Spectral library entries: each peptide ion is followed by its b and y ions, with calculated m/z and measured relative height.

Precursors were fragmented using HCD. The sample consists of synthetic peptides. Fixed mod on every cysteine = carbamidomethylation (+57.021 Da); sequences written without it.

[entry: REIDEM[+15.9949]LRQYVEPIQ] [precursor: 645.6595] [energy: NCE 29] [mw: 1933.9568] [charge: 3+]
Peak m/z,height (%),label
147.076,8,y1
357.213,5,y3
514.262,4,b4
594.296,4,b9^2
675.827,12,b10^2
711.358,4,y11^2
725.361,17,b11^2
789.883,100,b12^2
838.409,5,b13^2
894.951,28,b14^2
//

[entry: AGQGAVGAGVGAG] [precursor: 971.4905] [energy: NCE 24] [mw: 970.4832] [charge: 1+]
Peak m/z,height (%),label
257.124,4,b3
303.166,2,y4
314.146,3,b4
360.188,4,y5
385.183,13,b5
431.225,6,y6
484.251,38,b6
488.246,68,y7
541.273,18,b7
587.315,35,y8
612.310,48,b8
658.352,5,y9
669.331,33,b9
715.373,10,y10
768.400,100,b10
825.421,24,b11
843.432,5,y11
896.458,48,b12
900.453,1,y12
//

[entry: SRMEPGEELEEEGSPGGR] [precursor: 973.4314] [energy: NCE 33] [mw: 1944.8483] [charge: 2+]
Peak m/z,height (%),label
175.119,22,y1
244.140,22,b2
386.215,44,y4
504.223,100,b4
530.268,67,y6
659.311,33,y7
721.823,33,y14^2
787.340,22,b7
788.353,44,y8
916.383,22,b8
917.396,22,y9
1030.480,22,y10
1158.510,22,b10
1159.523,33,y11
1287.552,22,b11
1288.565,11,y12
1416.595,22,b12
1442.639,78,y14
1560.648,22,b14
1702.722,11,y16
//

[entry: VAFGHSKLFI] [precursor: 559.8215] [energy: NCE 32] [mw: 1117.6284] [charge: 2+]
Peak m/z,height (%),label
132.102,47,y1
171.113,48,b2
279.170,100,y2
372.724,58,y6^2
401.235,35,y7^2
474.769,69,y8^2
494.274,19,b9^2
510.287,75,y9^2
599.294,16,b6
607.381,37,y5
727.389,26,b7
744.440,34,y6
801.462,29,y7
840.473,56,b8
948.530,51,y8
987.541,19,b9
1019.567,17,y9
//

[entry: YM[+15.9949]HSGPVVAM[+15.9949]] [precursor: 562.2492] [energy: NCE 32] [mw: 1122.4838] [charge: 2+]
Peak m/z,height (%),label
166.053,100,y1
237.090,95,y2
311.106,2,b2
336.159,10,y3
345.139,3,b6^2
394.673,6,b7^2
444.208,3,b8^2
448.165,9,b3
532.280,1,y5
535.197,10,b4
592.218,12,b5
689.271,2,b6
788.340,44,b7
813.392,1,y8
887.408,26,b8
958.445,13,b9
//

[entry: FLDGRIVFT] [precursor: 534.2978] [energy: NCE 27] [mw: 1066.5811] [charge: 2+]
Peak m/z,height (%),label
120.066,19,y1
261.160,23,b2
267.134,28,y2
376.187,5,b3
401.235,5,b7^2
460.764,9,y8^2
692.409,11,y6
702.393,6,b6
801.462,45,b7
807.436,100,y7
920.520,18,y8
948.530,21,b8
//

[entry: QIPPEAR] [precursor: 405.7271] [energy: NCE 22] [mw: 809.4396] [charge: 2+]
Peak m/z,height (%),label
175.119,2,y1
242.150,14,b2
246.156,3,y2
285.156,80,y5^2
472.251,12,y4
569.304,100,y5
//

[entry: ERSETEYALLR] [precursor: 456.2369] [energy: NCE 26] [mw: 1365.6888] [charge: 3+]
Peak m/z,height (%),label
175.119,12,y1
201.147,3,y3^2
236.666,3,y4^2
286.151,2,b2
288.203,28,y2
302.140,2,b5^2
318.197,15,y5^2
366.662,4,b6^2
373.183,1,b3
401.287,67,y3
448.193,3,b7^2
472.324,100,y4
483.712,2,b8^2
502.226,19,b4
603.273,30,b5
635.388,75,y5
732.316,81,b6
764.430,7,y6
895.379,16,b7
966.416,6,b8
//

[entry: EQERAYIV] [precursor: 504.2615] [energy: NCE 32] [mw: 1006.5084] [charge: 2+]
Peak m/z,height (%),label
118.086,35,y1
231.170,19,y2
258.108,2,b2
307.648,3,b5^2
389.180,3,b6^2
543.252,6,b4
614.289,22,b5
621.372,4,y5
750.414,24,y6
777.353,100,b6
878.473,3,y7
890.437,30,b7
//